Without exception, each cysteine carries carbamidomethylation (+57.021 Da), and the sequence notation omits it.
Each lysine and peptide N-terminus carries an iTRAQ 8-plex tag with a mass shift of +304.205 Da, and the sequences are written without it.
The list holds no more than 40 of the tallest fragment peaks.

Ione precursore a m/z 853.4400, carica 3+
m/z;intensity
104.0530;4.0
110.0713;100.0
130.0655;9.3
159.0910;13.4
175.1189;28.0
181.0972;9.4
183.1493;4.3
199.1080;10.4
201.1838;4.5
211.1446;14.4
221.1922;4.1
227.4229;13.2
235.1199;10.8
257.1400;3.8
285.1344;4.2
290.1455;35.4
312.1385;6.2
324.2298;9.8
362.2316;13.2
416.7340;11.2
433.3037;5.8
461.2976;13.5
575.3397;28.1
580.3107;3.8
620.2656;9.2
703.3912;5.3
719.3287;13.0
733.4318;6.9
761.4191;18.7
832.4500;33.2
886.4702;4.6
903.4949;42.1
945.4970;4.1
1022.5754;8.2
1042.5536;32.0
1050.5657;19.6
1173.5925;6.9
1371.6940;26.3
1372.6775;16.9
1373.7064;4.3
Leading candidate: GVNWAAFHPTMPLIVSGADDR, probability 0.99
Formula: C108[13C]7H176N31[15N]O32S
Calculated mass: 2557.3054 Da
Error: -2.8 ppm
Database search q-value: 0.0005
Neutral mass: 2557.298 Da
Residues the ladder does not order: P9-T10, S16-D19
Peaks accounted for:
175.1189,y1
290.1455,y2
620.2656,y6
719.3287,y7
945.4970,y9
1042.5536,y10
1173.5925,y11
1371.6940,y13
362.2316,b1
461.2976,b2
575.3397,b3
761.4191,b4
832.4500,b5
903.4949,b6
1050.5657,b7
886.4702,b6-NH3
433.3037,a2
733.4318,a4
1022.5754,a7
181.0972,PT-H2O internal
183.1493,PL-CO internal
199.1080,PT internal
211.1446,PL internal
235.1199,HP internal
257.1400,FH-CO internal
285.1344,FH internal
324.2298,PLI internal
104.0530,imm. M
110.0713,imm. H
159.0910,imm. W

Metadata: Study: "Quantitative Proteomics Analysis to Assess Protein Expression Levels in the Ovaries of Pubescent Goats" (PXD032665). In terms of species, the sample is from Capra hircus. Sample details: strain: Anhui white goat; material: ovary; itraq mix: prepubertal and pubertal ovaries. The enzyme used for digestion was trypsin. Instrument of acquisition: Q Exactive HF.